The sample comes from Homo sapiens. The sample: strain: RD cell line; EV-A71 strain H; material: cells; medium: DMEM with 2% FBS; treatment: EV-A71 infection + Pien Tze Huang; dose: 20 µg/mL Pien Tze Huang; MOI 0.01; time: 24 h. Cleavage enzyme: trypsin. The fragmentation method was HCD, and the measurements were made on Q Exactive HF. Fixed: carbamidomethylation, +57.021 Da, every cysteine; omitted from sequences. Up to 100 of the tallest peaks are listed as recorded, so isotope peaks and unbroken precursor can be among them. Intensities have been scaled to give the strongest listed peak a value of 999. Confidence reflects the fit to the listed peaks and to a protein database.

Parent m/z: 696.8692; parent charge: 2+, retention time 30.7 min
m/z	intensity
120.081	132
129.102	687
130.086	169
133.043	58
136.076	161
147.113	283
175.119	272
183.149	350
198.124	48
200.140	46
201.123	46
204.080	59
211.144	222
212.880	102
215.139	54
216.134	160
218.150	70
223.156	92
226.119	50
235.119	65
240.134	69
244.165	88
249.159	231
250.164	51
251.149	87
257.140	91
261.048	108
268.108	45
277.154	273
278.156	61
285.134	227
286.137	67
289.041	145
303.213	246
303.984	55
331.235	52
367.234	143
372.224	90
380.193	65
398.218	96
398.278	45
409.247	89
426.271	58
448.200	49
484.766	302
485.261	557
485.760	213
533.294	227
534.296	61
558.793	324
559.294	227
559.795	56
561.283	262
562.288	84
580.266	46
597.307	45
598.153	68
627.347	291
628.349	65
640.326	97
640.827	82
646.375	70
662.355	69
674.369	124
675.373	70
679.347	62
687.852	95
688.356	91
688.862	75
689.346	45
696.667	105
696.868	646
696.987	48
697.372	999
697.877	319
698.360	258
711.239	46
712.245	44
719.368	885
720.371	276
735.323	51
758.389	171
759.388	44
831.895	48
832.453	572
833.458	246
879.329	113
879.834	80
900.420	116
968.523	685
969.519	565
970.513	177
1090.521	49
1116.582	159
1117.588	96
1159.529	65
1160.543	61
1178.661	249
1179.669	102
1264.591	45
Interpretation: LYFHIGETEKR 99%
Modifications: none; Elemental formula: C64H97N17O18; Intensity explained: 48%; Bonds covered: 8 of 10; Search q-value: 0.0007; From protein: Transmembrane emp24 domain-containing protein 4 (TMED4, Q7Z7H5); Cleavage: one end was not made by the enzyme
Peak labels: 120.081 -> immonium F | 136.076 -> immonium Y | 175.119 -> y1+ | 249.159 -> a2+ | 250.164 -> a2+ isotope | 277.154 -> b2+ | 278.156 -> b2+ isotope | 303.213 -> y2+ | 398.218 -> int. FHI | 448.200 -> int. YFH | 485.261 -> y8++ | 485.760 -> y8++ isotope | 558.793 -> y9++ | 559.294 -> y9++ isotope | 559.795 -> y9++ 2nd isotope | 561.283 -> b4+ | 562.288 -> b4+ isotope | 640.326 -> y10++ | 640.827 -> y10++ isotope | 646.375 -> a5+ | 662.355 -> y5+ | 674.369 -> b5+ | 675.373 -> b5+ isotope | 696.868 -> parent++ | 697.372 -> parent++ isotope | 697.877 -> parent++ 2nd isotope | 719.368 -> y6+ | 720.371 -> y6+ isotope | 832.453 -> y7+ | 833.458 -> y7+ isotope | 1090.521 -> b9+ | 1116.582 -> y9+ | 1117.588 -> y9+ isotope